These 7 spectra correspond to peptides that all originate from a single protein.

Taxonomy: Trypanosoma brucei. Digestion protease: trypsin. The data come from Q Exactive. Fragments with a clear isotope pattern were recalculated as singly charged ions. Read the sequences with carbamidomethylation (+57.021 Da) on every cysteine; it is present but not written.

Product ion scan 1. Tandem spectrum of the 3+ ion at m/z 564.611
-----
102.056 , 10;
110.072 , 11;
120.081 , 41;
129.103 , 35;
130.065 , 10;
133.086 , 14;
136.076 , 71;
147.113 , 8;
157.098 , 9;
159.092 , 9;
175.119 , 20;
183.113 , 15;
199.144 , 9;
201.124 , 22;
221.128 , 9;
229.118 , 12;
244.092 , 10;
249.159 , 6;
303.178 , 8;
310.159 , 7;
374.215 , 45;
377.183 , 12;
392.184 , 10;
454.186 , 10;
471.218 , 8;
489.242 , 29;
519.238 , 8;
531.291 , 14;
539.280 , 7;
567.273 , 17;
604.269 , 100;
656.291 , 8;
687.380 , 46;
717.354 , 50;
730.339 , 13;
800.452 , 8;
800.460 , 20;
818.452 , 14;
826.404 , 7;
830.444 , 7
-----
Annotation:
y1: 175.12
y3: 303.18
y4: 374.22
y5: 489.24
y6: 604.27
y7: 717.35
y8: 830.44
b2: 229.12
b3: 392.18
b6-18: 730.34
a1: 102.06
a2: 201.12
int(NE): 244.09
int(LNEN): 471.22
Imm-Y: 136.08
Assignment: EVYLNENLIDDAGAR - 99%

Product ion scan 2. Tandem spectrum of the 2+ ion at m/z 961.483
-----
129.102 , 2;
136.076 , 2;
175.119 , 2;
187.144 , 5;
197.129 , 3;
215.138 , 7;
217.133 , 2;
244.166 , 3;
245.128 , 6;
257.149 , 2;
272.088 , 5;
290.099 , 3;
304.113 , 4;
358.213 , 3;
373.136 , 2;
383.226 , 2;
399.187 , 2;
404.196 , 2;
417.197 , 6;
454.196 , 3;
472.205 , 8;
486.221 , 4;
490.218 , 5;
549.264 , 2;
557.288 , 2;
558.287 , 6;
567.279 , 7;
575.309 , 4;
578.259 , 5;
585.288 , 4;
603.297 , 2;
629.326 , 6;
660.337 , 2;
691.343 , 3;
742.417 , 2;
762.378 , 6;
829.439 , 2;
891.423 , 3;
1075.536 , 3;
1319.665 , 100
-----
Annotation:
y2: 244.17
y3: 404.20
y5: 578.26
y6: 691.34
y7: 762.38
y8: 891.42
y10: 1075.54
y12: 1319.67
y12^2: 660.34
b2: 215.14
b4: 417.20
b6: 603.30
y1-18: 129.10
b2-18: 197.13
b4-18: 399.19
b5-18: 486.22
b6-18: 585.29
a2: 187.14
int(PF-28): 217.13
int(PF): 245.13
int(SDS-18): 272.09
int(SDS): 290.10
int(TSD): 304.11
int(PFI): 358.21
int(PFIAE): 558.29
int(PFIAEA): 629.33
Assignment: LTSDSVPFIAEALSSCPK - 99%

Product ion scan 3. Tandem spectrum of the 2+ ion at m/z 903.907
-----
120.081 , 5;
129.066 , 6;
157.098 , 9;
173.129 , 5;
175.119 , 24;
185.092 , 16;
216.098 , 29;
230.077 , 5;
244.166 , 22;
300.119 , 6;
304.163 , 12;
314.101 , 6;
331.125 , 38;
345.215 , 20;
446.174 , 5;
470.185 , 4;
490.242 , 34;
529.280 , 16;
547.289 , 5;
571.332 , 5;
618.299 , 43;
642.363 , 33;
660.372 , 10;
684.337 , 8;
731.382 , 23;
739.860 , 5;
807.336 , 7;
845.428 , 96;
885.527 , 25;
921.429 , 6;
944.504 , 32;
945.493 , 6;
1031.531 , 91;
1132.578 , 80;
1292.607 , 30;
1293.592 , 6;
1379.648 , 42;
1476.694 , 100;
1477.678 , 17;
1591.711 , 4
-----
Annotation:
y1: 175.12
y2: 304.16
y3: 490.24
y4: 618.30
y5: 731.38
y6: 845.43
y7: 944.50
y8: 1031.53
y9: 1132.58
y10: 1292.61
y11: 1379.65
y12: 1476.69
y13: 1591.71
b2: 216.10
b3: 331.13
b3-17: 314.10
int(PS-28): 157.10
int(PS): 185.09
int(ND): 230.08
int(DPS): 300.12
int(PSCT): 446.17
Assignment: TNDPSCTSVNLQWER - 99%

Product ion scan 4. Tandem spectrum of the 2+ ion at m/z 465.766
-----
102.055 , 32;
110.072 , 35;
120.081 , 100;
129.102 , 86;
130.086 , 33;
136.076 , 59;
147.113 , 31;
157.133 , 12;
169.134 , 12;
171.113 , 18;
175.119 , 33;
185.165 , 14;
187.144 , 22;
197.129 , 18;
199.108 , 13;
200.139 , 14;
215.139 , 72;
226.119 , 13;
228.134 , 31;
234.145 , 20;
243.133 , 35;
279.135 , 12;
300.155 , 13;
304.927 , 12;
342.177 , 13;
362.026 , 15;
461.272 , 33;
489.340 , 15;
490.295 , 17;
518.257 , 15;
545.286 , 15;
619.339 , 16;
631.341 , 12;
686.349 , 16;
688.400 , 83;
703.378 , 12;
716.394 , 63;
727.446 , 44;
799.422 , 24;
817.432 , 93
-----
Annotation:
y1: 147.11
y2: 234.15
y4: 461.27
y6: 688.40
b2: 243.13
y1-18: 129.10
y1-17: 130.09
a2: 215.14
int(NIN): 342.18
Imm-E: 102.06
Assignment: IENINLSK - 99%

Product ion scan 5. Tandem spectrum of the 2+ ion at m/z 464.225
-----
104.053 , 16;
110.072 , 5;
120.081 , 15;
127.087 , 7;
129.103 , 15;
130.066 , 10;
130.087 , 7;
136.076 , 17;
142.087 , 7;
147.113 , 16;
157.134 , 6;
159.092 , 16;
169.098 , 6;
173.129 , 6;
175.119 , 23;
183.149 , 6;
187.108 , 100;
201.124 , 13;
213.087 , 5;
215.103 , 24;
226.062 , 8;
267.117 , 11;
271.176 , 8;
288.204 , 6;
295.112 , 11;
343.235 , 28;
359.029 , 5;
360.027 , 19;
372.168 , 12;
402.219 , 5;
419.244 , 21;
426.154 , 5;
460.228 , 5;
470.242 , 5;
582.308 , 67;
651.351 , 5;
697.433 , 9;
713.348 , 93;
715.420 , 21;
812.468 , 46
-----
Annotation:
y1: 175.12
y2: 288.20
y3: 419.24
y4: 582.31
y5: 713.35
b2: 215.10
y2-17: 271.18
y3-17: 402.22
a2: 187.11
int(MY-28): 267.12
int(MY): 295.11
int(MYM): 426.15
Imm-M: 104.05
Imm-Y: 136.08
Assignment: DVMYMLR - 99%

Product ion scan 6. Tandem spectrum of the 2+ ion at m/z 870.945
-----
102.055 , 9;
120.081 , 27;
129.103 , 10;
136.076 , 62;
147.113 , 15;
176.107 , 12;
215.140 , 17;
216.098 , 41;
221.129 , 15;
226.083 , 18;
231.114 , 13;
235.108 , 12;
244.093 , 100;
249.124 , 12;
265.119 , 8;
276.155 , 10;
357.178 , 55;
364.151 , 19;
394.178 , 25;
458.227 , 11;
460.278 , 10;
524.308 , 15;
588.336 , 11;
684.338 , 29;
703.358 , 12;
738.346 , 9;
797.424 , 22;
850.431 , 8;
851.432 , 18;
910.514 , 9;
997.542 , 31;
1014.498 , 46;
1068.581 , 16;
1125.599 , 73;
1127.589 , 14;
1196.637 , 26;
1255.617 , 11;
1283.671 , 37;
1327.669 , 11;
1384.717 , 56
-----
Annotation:
y1: 147.11
y4: 524.31
y5: 684.34
y6: 797.42
y7: 910.51
y8: 997.54
y9: 1068.58
y10: 1125.60
y11: 1196.64
y12: 1283.67
y13: 1384.72
b2: 244.09
b3: 357.18
b4: 458.23
y1-18: 129.10
b2-18: 226.08
a2: 216.10
int(IT): 215.14
int(TY): 265.12
Imm-E: 102.06
Imm-Y: 136.08
Assignment: NEITSAGASLLCTYIK - 99%

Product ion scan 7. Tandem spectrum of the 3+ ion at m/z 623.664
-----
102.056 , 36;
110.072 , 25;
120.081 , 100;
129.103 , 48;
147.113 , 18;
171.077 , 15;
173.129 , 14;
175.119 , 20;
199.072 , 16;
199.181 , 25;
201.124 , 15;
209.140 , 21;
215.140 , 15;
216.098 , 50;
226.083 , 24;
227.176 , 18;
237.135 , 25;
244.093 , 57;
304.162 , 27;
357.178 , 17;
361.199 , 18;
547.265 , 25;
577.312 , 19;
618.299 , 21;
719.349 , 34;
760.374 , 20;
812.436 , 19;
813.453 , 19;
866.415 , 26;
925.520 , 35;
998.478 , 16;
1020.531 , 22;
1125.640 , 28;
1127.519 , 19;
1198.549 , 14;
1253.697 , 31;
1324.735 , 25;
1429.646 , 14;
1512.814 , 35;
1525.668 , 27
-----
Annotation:
y1: 147.11
y6: 812.44
y7: 925.52
y9: 1125.64
y11: 1253.70
y12: 1324.74
y14: 1512.81
y15^2: 813.45
b2: 244.09
b3: 357.18
y1-18: 129.10
b2-18: 226.08
a2: 216.10
Imm-E: 102.06
Assignment: NEITSAGASLLCTYIKK - 99%

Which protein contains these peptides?
Paraflagellar rod component (Tb10.6k15.0810, Q38A18).

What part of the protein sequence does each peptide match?
IENINLSK (48-55), NEITSAGASLLCTYIK (56-71), NEITSAGASLLCTYIKK (56-72), EVYLNENLIDDAGAR (78-92), TNDPSCTSVNLQWER (299-313), DVMYMLR (610-616), LTSDSVPFIAEALSSCPK (823-840).

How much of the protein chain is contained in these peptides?
7%, that is 80 of 1082 residues.